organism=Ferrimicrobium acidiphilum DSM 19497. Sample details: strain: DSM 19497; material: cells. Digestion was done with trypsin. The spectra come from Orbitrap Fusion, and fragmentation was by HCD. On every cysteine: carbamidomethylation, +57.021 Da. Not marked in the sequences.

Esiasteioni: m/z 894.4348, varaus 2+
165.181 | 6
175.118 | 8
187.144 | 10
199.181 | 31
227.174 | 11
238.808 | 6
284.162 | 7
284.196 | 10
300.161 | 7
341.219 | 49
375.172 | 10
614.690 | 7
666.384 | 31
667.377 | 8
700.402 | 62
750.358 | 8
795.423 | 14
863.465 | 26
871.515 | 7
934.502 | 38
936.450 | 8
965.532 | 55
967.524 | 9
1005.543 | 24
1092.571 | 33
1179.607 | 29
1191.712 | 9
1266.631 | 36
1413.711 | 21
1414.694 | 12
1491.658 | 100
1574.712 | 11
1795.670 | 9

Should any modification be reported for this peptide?
Yes, the following: deamidation on Q15.

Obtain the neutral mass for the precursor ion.
1786.855 Da, from (m/z − 1.00728) × 2.

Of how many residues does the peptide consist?
Peptide length = 16 residues.

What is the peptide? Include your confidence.
TICFSSSAAYPVSLQ(deam)R (90%)

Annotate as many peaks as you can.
{"y1": 175.118, "a2": 187.144, "int PVS": 284.162, "b3": 375.172, "y6": 700.402, "y7": 863.465, "y8": 934.502, "y9": 1005.543, "y10": 1092.571, "y11": 1179.607, "y12": 1266.631, "y13": 1413.711}

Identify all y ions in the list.
y1, y6, y7, y8, y9, y10, y11, y12 and y13.

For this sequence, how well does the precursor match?
The calculated value is m/z 894.4353, and the resulting error is -0.5 ppm.

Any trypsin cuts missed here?
Zero.

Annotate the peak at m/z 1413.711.
It is y13 at m/z 1413.711: the last 13 residues (FSSSAAYPVSLQR), charge 1+.